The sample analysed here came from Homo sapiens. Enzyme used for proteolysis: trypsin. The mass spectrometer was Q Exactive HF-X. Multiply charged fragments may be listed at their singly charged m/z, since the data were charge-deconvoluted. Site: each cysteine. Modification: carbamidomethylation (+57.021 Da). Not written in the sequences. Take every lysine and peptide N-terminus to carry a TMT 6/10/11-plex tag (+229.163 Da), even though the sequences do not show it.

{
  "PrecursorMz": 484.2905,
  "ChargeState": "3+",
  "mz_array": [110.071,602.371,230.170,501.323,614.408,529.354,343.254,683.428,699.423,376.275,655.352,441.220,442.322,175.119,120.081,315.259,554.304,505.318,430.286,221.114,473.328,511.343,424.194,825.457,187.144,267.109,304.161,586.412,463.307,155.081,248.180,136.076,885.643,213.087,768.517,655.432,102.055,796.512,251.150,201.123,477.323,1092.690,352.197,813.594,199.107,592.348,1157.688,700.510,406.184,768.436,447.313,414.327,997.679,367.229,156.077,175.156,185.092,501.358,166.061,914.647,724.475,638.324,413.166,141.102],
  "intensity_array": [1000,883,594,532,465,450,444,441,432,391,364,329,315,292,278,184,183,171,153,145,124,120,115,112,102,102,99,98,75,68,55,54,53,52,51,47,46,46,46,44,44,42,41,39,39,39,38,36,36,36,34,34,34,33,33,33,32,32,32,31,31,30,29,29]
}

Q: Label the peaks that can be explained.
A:
102.055	E immonium
110.071	H immonium
155.081	int PG
175.119	y1
185.092	int SP
221.114	y3++
230.170	tag ion
251.150	int IH
267.109	int HE
304.161	y2
315.259	a1
343.254	b1
352.197	int TIH
414.327	a2
424.194	y3-NH3
441.220	y3
442.322	b2
501.358	a3
511.343	b3-H2O
529.354	b3
554.304	y4
638.324	y5-NH3
655.352	y5
655.432	a5
683.428	b5
768.436	y6
768.517	a6
796.512	b6
825.457	y7

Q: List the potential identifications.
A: {"IVSPGLTIHER": 0.99}

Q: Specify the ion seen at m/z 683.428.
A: The peak at m/z 683.428 is assigned to b5, which represents the first 5 residues (IVSPG), charge 1+.

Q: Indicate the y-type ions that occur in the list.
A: y1, y2, y3, y4, y5, y6 and y7.

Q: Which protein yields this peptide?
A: Synaptotagmin-like protein 2 (SYTL2, Q9HCH5), residues 299 to 309.

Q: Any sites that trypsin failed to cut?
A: Count: 0.